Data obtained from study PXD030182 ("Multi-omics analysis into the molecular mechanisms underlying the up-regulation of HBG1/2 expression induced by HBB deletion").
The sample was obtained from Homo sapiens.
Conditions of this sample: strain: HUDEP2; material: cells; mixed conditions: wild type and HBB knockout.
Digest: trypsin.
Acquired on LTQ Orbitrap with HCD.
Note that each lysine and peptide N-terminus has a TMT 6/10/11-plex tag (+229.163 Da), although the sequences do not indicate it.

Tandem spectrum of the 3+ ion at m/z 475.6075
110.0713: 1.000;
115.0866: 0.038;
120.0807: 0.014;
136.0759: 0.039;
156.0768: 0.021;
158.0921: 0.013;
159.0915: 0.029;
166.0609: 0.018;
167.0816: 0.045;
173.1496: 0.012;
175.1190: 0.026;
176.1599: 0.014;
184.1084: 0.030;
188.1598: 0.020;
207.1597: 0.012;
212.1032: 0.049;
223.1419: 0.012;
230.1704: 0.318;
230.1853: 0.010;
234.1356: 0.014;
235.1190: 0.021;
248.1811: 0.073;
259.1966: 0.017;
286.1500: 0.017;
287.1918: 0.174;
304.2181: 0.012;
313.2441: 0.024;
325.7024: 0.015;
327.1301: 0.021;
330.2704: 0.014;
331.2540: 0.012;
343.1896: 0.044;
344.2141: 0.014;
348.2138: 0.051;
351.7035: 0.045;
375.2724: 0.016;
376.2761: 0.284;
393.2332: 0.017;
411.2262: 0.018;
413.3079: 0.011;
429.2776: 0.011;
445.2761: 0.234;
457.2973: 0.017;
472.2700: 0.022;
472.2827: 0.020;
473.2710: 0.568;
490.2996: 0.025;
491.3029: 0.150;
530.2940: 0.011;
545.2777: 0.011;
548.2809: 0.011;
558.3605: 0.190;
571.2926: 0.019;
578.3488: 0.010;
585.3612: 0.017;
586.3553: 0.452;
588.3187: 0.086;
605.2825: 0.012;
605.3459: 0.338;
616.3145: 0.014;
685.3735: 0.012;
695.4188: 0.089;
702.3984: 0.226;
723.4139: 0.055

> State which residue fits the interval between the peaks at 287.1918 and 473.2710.
A gap of 186.0792 fits tryptophan (W), residue mass 186.0793.

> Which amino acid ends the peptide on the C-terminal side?
The residue is lysine (K).

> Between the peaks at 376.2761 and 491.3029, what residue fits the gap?
The peaks are 115.0268 apart, matching aspartate (D) with residue mass 115.0269.

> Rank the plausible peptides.
GWLHPNDK
Est. probability: 0.99

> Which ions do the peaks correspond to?
* 110.0713 = imm(H)
* 473.2710 = b2
* 586.3553 = b3
* 605.3459 = y3
* 230.1704 = whole tag
* 376.2761 = y1
* 445.2761 = a2
* 702.3984 = y4
* 558.3605 = a3
* 287.1918 = b1
* 491.3029 = y2
* 695.4188 = a4
* 588.3187 = y3-NH3
* 723.4139 = b4
* 212.1032 = int PN
* 351.7035 = y4(2+)
* 343.1896 = y4-NH3(2+)
* 184.1084 = int PN-CO
* 159.0915 = imm(W)
* 327.1301 = int PND
* 235.1190 = int HP
* 411.2262 = y5-H2O(2+)
* 259.1966 = a1
* 685.3735 = y4-NH3

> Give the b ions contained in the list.
b1, b2, b3 and b4.

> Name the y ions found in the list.
y1, y2, y3 and y4.